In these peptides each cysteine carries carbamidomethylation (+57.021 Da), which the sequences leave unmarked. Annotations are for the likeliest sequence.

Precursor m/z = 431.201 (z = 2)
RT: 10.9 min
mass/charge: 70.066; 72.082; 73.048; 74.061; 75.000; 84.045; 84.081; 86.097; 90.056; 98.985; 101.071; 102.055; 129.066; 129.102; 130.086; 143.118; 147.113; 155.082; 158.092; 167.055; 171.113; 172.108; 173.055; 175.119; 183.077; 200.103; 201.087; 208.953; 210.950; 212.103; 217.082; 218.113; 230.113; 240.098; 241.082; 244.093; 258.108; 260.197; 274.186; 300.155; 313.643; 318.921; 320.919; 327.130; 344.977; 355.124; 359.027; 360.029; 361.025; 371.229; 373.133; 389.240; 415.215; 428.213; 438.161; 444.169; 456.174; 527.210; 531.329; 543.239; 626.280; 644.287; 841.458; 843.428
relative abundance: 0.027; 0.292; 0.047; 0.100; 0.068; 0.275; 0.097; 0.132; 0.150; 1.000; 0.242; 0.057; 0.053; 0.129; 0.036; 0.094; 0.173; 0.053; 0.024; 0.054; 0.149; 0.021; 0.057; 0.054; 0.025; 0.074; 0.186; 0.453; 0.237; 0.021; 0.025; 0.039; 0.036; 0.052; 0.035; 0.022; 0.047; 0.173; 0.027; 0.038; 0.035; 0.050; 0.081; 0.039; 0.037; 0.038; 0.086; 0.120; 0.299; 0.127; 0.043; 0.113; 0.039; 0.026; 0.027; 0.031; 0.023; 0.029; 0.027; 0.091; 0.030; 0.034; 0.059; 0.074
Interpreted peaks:
- 90.06: y_1
- 218.11: y_2
- 171.11: b_2
- 300.16: b_3
- 428.21: b_4
- 543.24: b_5
- 644.29: b_6
- 200.10: y_2-H2O
- 201.09: y_2-NH3
- 626.28: b_6-H2O
- 143.12: a_2
- 72.08: immonium V
- 74.06: immonium T
- 84.05: immonium E-H2O
- 101.07: immonium Q
- 102.06: immonium E
Candidate: VAEQDTQA (near certain, 99%)
Mods: none; Elemental formula: C34H56N10O16; Calculated mass: 860.3876 Da; Share of listed intensity explained: 29%; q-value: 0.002

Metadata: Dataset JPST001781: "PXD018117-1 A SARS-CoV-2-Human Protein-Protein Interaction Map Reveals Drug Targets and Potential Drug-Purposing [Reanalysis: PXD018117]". Affinity-purification mass spectrometry was used to map physical interactions between 26 SARS-CoV-2 proteins, used as baits, and human host proteins in cultured human cells, to find druggable host factors. Proteolytic enzyme: trypsin. Recorded on Q Exactive Plus.